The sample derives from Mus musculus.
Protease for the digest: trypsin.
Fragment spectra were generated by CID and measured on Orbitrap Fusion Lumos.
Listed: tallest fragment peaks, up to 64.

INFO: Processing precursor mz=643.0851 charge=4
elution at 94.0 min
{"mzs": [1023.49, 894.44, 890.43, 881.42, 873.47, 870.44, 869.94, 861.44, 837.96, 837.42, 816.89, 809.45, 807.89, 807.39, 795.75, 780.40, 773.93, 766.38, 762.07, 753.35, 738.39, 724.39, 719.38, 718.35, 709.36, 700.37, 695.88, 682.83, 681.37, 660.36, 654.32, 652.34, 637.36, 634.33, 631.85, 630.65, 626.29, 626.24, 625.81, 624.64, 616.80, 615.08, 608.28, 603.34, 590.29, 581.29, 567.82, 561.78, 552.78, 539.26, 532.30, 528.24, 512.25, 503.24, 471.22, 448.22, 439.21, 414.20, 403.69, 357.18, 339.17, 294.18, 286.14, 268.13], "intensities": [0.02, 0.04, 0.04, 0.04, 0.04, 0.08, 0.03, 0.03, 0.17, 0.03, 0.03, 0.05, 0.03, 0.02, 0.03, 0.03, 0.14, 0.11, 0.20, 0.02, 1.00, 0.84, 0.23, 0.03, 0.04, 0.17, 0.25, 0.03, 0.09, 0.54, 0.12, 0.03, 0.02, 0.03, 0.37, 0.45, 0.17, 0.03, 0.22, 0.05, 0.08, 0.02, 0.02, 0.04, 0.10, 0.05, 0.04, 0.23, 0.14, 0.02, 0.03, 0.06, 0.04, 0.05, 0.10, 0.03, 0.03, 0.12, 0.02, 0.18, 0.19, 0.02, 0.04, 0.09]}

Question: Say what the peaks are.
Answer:
* 532.30 = y10++
* 567.82 = y11++
* 603.34 = y12++
* 631.85 = y13++
* 660.36 = y14++
* 695.88 = y15++
* 724.39 = y16++
* 773.93 = y17++
* 809.45 = y18++
* 837.96 = y19++
* 873.47 = y20++
* 681.37 = y24+++
* 700.37 = y25+++
* 719.38 = y26+++
* 738.39 = y27+++
* 762.07 = y28+++
* 795.75 = y29+++
* 286.14 = b3
* 357.18 = b4
* 414.20 = b5
* 471.22 = b6
* 528.24 = b7
* 753.35 = b10
* 1023.49 = b14
* 268.13 = b3-H2O
* 339.17 = b4-H2O

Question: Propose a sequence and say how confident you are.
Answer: [Acetyl]-AATAGGGPGAAAGAVGAGGAAAASGLAVYRR [0.99]